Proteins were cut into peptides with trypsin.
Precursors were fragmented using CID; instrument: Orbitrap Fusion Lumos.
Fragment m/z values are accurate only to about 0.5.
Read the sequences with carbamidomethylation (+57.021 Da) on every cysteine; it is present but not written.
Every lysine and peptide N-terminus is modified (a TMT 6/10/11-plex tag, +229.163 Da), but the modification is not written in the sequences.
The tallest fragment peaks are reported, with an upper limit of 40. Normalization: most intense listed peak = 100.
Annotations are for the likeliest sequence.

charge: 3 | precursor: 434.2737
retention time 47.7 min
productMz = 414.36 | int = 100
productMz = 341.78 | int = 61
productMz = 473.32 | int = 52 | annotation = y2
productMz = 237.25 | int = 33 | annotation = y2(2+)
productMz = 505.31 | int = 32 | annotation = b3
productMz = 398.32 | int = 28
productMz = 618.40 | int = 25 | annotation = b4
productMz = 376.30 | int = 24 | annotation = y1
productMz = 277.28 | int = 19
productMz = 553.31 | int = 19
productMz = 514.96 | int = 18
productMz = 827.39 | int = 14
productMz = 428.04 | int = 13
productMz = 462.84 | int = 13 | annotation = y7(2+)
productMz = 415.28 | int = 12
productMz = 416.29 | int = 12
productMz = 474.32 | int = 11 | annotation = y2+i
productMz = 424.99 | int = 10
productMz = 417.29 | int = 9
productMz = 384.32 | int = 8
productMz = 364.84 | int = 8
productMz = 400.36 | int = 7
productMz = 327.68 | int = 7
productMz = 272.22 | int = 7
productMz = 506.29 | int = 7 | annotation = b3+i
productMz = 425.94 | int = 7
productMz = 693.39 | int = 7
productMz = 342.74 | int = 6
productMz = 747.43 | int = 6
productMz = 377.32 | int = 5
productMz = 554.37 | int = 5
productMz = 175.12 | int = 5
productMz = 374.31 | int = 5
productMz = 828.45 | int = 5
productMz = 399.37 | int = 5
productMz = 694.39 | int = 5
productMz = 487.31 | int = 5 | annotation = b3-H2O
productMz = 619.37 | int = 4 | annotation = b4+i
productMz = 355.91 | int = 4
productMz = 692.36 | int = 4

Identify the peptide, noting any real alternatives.
  M[+15.9949]GALPLPK (confidence 99%)

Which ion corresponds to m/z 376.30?
m/z 376.30 is labelled y1, which refers to the last residue (K), charge 1+.

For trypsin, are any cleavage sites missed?
Zero missed sites.